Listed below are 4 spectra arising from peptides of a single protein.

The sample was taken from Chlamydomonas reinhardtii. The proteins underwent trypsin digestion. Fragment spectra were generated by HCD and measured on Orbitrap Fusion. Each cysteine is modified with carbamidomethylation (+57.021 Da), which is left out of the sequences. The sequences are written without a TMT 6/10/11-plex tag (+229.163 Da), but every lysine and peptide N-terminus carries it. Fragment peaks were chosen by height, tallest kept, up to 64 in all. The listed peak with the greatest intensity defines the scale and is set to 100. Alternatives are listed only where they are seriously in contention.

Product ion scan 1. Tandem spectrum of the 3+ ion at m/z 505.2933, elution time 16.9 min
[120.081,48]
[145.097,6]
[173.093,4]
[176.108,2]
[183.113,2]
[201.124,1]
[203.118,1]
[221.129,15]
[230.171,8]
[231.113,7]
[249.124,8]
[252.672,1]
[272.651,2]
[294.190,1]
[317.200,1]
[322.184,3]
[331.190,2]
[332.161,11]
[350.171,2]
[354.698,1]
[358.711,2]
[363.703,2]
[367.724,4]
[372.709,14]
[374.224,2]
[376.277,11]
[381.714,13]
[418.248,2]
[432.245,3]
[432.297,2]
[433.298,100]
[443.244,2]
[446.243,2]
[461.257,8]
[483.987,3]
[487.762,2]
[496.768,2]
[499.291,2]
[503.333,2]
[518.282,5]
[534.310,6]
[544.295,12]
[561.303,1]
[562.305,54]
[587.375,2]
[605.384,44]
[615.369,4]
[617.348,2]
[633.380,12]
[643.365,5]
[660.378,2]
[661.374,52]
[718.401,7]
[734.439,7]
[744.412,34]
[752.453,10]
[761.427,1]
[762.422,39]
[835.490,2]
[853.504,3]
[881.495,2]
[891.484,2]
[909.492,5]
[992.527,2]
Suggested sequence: SGSTVTFTAGK, probability 0.99
Fragment annotation:
imm(F) 120.081
int. TA-CO 145.097
int. TA 173.093
int. TV-H2O 183.113
int. TV 201.124
int. TF-CO 221.129
cleaved tag 230.171
int. TF-H2O 231.113
int. TF 249.124
y3^2 252.672
y4-H2O^2 294.190
b1 317.200
int. TFT-H2O 332.161
int. TFT 350.171
y5-H2O^2 367.724
b2 374.224
y1 376.277
y6-H2O^2 418.248
y2 433.298
b3-H2O 443.244
b3 461.257
precursor-H2O^3 499.291
a4 534.310
b4-H2O 544.295
b4 562.305
y4-H2O 587.375
y4 605.384
a5 633.380
b5-H2O 643.365
b5 661.374
y5-H2O 734.439
b6-H2O 744.412
y5 752.453
b6 762.422
y6-H2O 835.490
y6 853.504
a7 881.495
b7-H2O 891.484
b7 909.492
b8-H2O 992.527

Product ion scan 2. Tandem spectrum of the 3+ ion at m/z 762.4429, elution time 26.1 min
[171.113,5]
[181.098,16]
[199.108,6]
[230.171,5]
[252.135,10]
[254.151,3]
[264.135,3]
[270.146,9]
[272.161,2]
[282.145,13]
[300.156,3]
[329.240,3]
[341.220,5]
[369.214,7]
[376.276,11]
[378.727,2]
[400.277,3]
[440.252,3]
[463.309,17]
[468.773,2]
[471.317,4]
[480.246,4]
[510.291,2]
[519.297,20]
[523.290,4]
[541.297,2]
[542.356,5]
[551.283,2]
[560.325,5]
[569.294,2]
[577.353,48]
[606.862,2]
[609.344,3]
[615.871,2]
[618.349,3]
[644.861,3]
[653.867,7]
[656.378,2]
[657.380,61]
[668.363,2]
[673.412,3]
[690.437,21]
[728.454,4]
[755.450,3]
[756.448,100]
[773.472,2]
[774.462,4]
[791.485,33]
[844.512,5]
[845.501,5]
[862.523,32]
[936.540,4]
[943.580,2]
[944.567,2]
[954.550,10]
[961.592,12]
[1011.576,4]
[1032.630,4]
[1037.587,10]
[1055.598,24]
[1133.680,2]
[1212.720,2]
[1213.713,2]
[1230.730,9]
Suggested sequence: VAAADVPTTPTAVATLNSK, probability 0.99
Fragment annotation:
int. AV 171.113
int. PT-H2O 181.098
int. PT 199.108
cleaved tag 230.171
int. PTA-H2O 252.135
int. TAV-H2O 254.151
int. PTA 270.146
int. TAV 272.161
int. PTT-H2O 282.145
int. PTT 300.156
b1 329.240
int. PTAV 369.214
y1 376.276
b2 400.277
int. PTAVA 440.252
y2 463.309
b3 471.317
int. PTAVAT 541.297
b4 542.356
y3-NH3 560.325
int. PTTPTA 569.294
y3 577.353
y10-H2O^2 606.862
y10^2 615.871
b5 657.380
y4-NH3 673.412
y4 690.437
a6 728.454
b6 756.448
y5-H2O 773.472
y5-NH3 774.462
y5 791.485
y6-H2O 844.512
y6-NH3 845.501
y6 862.523
b8-H2O 936.540
y7-H2O 943.580
y7-NH3 944.567
b8 954.550
y7 961.592
y8 1032.630
b9-H2O 1037.587
b9 1055.598
y9 1133.680
y10-H2O 1212.720
y10-NH3 1213.713
y10 1230.730

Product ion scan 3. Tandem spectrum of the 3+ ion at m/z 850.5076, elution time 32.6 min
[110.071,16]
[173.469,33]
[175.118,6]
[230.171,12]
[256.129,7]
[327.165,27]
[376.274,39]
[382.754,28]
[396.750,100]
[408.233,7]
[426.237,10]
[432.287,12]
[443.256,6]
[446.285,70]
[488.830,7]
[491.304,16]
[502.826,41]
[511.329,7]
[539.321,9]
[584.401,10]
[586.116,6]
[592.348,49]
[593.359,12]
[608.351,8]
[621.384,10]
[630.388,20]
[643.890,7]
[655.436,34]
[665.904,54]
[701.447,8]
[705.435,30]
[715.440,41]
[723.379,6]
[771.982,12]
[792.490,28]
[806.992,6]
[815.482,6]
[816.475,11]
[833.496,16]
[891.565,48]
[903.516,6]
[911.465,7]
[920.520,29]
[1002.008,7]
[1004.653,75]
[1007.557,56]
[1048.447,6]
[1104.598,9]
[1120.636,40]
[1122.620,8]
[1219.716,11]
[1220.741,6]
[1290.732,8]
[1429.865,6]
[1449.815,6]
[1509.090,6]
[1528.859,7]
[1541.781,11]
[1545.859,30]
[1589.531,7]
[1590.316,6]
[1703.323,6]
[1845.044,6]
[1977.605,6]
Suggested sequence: ILQAHVIPSAAVLSSQLTDK, probability 0.99
Fragment annotation:
imm(H) 110.071
cleaved tag 230.171
int. PSA 256.129
int. PSAA 327.165
y1 376.274
b5^2 396.750
int. PSAAV 426.237
b6^2 446.285
y2 491.304
b7^2 502.826
int. PSAAVL 539.321
b3 584.401
y3 592.348
b10-H2O^2 621.384
b10^2 630.388
b4 655.436
b11^2 665.904
y4 705.435
b12^2 715.440
b13^2 771.982
b5 792.490
b14-NH3^2 806.992
y5-H2O 815.482
y5-NH3 816.475
y5 833.496
b6 891.565
y6-NH3 903.516
y6 920.520
b7 1004.653
y7 1007.557
y8 1120.636
y9 1219.716
y10 1290.732
b12 1429.865
y13-NH3 1528.859
y13 1545.859
b16 1845.044

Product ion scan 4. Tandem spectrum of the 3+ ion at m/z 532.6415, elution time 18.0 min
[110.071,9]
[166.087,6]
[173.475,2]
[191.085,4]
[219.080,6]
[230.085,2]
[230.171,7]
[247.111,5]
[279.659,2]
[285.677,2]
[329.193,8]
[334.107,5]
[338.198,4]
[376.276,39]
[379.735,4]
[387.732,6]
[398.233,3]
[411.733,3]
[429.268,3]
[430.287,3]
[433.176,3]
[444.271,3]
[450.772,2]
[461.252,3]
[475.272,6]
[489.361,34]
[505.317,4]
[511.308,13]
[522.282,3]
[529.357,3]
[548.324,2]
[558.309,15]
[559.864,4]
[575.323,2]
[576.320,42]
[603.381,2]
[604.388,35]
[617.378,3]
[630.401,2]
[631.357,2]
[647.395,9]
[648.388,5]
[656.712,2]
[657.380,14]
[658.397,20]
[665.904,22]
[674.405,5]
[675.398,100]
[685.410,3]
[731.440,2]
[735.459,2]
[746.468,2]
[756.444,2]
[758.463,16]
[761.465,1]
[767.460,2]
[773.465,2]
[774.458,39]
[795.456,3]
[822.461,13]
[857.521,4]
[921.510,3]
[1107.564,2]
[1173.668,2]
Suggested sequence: SSATVVM[Oxidation]ADIK, probability 0.99
Fragment annotation:
int. M[Oxidation]A-CO 191.085
int. M[Oxidation]A 219.080
cleaved tag 230.171
int. VM[Oxidation] 247.111
int. M[Oxidation]AD 334.107
y1 376.276
y5-CH4SO^2 379.735
y9^3 398.233
y5^2 411.733
int. VM[Oxidation]AD 433.176
b3 475.272
y2 489.361
precursor-CH4SO^3 511.308
a4 548.324
b4-H2O 558.309
b4 576.320
y3 604.388
y10-H2O^2 631.357
b5-H2O 657.380
y4-NH3 658.397
a6 746.468
b6-H2O 756.444
y5-CH4SO 758.463
b6 774.458
y5 822.461
b9 1107.564

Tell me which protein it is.
FAS1 domain-containing protein (CHLRE_12g492600v5, A8JDR9).

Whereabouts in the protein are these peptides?
VAAADVPTTPTAVATLNSK (245-263), ILQAHVIPSAAVLSSQLTDK (392-411), SGSTVTFTAGK (427-437), SSATVVMADIK (438-448).

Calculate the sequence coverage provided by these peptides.
The coverage comes to 61 of 521 residues, or 12%.